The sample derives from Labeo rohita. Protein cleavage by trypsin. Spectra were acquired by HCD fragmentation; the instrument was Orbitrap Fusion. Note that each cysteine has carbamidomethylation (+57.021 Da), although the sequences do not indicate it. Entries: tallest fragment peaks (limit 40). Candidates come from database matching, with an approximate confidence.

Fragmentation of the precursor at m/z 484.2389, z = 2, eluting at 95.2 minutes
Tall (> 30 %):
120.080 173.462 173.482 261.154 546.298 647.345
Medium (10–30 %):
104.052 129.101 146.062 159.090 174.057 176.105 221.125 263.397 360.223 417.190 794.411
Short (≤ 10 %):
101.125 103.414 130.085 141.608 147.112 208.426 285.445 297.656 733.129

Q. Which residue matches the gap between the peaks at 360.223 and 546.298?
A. The distance between the peaks is 186.075, which fits the residue mass of tryptophan (W), 186.079.

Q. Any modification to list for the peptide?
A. Yes. To be listed: acetylation on the N-terminus.

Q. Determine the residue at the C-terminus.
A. It is lysine (K).

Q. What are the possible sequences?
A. (+42.01)-MFTWVNK
Probability: 0.99

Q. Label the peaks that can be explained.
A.
y1+: 147.11
y2+: 261.15
y3+: 360.22
y4+: 546.30
y5+: 647.35
y6+: 794.41
b1+: 174.06
y1-H2O+: 129.10
y1-NH3+: 130.09
a1+: 146.06
imm M: 104.05
imm F: 120.08
imm W: 159.09

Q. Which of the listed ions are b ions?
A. b1.

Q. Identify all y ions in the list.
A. y1, y2, y3, y4, y5 and y6.